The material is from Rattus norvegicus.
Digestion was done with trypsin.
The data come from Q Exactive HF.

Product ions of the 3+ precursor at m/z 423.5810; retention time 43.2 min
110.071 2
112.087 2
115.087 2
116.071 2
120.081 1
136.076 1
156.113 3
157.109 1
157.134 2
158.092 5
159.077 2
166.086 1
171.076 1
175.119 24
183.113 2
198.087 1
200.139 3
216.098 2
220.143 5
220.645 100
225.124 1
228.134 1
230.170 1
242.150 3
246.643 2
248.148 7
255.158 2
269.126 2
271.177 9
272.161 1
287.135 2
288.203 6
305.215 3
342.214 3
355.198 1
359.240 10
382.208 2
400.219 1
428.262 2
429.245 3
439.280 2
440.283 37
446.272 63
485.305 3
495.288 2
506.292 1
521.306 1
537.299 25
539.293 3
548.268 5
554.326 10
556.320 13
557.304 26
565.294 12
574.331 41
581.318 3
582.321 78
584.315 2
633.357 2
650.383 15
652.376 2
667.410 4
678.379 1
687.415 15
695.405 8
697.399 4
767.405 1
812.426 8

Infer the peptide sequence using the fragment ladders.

Neutral precursor mass: 1267.721 Da, from m/z 423.5810 at charge 3+.

Stepping through the y ions from the C-terminus, beginning from water plus a proton (19.018):
y1 175.119: +156.101 = R
y2 288.203: +113.084 = L/I
y3 359.240: +71.037 = A
y4 446.272: +87.032 = S
y5 574.331: +128.059 = Q
y6 687.415: +113.084 = L/I
Subtract the last y ion from the whole peptide (MH+): 581.31 = a gap that could be N + Y, after taking off the terminal +304.21

b ladder as read from the N-terminus, with a proton (1.007) as the base:
b2 582.321: +581.314 = a gap that could be N + Y, after taking off the terminal +304.21
b3 695.405: +113.084 = L/I

So far the sequence reads [581.314 Da]LQSALR, with masses in place of the unread parts. L stands for leucine or isoleucine, which have the same mass.

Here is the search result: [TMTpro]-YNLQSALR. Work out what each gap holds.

[TMTpro]-YN weighs 581.313, for the gap of 581.314.
Peptide mass: 1267.721 Da (calculated).

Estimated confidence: very high
Ion assignments:
* 175.119 = y1
* 288.203 = y2
* 359.240 = y3
* 446.272 = y4
* 574.331 = y5
* 687.415 = y6
* 582.321 = b2
* 695.405 = b3
* 157.109 = y1-H2O
* 158.092 = y1-NH3
* 271.177 = y2-NH3
* 342.214 = y3-NH3
* 428.262 = y4-H2O
* 429.245 = y4-NH3
* 556.320 = y5-H2O
* 557.304 = y5-NH3
* 565.294 = b2-NH3
* 678.379 = b3-NH3
* 440.283 = a1
* 554.326 = a2
* 667.410 = a3
* 159.077 = int. SA
* 198.087 = int. QS-H2O
* 200.139 = int. NL-CO
* 216.098 = int. QS
* 228.134 = int. NL
* 242.150 = int. LQ
* 269.126 = int. QSA-H2O
* 272.161 = int. SAL
* 287.135 = int. QSA
* 400.219 = int. LQSA
* 112.087 = immonium R-NH3
* 136.076 = immonium Y
* 305.215 = cleaved tag